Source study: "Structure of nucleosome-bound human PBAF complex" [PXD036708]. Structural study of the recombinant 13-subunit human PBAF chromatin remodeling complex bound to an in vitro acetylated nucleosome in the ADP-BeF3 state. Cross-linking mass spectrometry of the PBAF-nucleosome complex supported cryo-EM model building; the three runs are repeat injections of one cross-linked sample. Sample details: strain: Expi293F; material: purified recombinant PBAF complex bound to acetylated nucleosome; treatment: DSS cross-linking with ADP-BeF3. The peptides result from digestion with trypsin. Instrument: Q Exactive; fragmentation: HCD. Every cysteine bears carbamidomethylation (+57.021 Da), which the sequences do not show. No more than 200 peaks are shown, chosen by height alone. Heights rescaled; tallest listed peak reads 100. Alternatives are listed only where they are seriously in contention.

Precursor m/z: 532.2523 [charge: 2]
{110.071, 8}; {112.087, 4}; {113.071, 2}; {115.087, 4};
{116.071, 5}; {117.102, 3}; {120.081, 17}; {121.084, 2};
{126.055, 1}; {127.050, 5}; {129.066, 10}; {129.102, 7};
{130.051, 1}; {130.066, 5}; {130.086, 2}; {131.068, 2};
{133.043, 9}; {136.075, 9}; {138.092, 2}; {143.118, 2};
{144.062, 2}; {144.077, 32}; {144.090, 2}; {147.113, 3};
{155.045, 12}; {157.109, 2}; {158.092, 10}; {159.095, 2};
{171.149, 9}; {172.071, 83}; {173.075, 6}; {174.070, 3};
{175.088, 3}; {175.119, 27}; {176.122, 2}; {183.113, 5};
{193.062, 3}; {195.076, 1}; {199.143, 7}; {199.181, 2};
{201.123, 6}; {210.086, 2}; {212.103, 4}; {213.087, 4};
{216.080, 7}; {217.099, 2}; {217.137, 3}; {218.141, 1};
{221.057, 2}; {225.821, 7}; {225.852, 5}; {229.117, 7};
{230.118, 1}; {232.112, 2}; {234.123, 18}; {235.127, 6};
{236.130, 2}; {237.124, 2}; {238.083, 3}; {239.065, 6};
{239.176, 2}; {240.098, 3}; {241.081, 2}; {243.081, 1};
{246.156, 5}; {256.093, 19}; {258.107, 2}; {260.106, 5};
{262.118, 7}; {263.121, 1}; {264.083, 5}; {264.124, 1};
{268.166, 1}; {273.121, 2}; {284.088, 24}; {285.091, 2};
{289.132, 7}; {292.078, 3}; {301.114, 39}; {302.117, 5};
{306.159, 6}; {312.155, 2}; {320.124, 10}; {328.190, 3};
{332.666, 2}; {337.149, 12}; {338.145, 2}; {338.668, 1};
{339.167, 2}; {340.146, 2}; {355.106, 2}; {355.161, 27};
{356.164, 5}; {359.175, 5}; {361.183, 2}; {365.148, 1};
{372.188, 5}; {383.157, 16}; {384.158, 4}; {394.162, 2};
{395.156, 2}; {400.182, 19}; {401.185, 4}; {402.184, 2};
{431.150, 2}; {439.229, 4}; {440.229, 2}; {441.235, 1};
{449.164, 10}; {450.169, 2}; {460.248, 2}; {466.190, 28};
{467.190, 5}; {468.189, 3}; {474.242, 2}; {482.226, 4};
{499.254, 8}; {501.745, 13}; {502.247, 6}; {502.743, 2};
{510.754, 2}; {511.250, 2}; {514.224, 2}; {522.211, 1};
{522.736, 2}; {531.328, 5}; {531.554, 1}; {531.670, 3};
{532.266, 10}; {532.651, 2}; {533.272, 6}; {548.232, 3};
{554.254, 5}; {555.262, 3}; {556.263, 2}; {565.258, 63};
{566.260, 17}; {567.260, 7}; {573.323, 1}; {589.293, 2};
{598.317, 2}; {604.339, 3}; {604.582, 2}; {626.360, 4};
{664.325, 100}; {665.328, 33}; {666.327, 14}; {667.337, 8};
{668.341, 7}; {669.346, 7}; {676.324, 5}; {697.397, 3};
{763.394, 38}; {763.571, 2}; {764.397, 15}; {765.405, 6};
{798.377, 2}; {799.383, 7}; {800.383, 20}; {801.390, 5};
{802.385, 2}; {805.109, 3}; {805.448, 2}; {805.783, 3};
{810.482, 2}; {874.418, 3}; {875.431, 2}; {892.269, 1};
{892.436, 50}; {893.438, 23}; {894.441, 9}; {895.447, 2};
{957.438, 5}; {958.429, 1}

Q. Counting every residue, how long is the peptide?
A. 8 amino acid residues.

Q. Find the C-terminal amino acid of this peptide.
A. Arginine, symbol R.

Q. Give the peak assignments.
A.
175.12 y1 +R
306.16 y2 +M
466.19 y3 +C
565.26 y4 +V
664.33 y5 +V
332.67 y5 2+
763.39 y6 +V
892.44 y7 +E
172.07 b1 +[+43.0058]-Q
301.11 b2 +E
400.18 b3 +V
499.25 b4 +V
598.32 b5 +V
157.11 y1-H2O
158.09 y1-NH3
289.13 y2-NH3
449.16 y3-NH3
548.23 y4-NH3
874.42 y7-H2O
284.09 b2-NH3
383.16 b3-NH3
482.23 b4-NH3
144.08 a1
273.12 a2
372.19 a3
171.15 int. VV-CO
199.14 int. VV
201.12 int. EV-CO
229.12 int. EV
232.11 int. VC-CO
260.11 int. VC
264.08 int. CM-CO
292.08 int. CM
359.18 int. VVC
112.09 imm R-NH3
133.04 imm C(cam)
159.10 y1-NH3 13C
173.08 b1 13C
176.12 y1 13C
230.12 int. EV 13C
285.09 b2-NH3 13C
302.12 b2 13C
384.16 b3-NH3 13C
401.19 b3 13C
450.17 y3-NH3 13C
467.19 y3 13C
468.19 y3 13C2
566.26 y4 13C
567.26 y4 13C2
665.33 y5 13C
666.33 y5 13C2
667.34 y5 13C3
764.40 y6 13C
765.41 y6 13C2
893.44 y7 13C
894.44 y7 13C2
895.45 y7 13C3

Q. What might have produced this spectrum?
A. [+43.0058]-QEVVVCMR [highly likely]

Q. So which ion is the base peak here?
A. m/z 664.325 is labelled y5, which refers to the last 5 residues (VVCMR), charge 1+.

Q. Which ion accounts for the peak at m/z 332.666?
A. The peak at m/z 332.666 is the ion y5 2+, which here means the last 5 residues (VVCMR), charge 2+.

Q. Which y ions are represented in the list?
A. y1, y2, y3, y4, y5, y6 and y7.

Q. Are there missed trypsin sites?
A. Zero missed sites.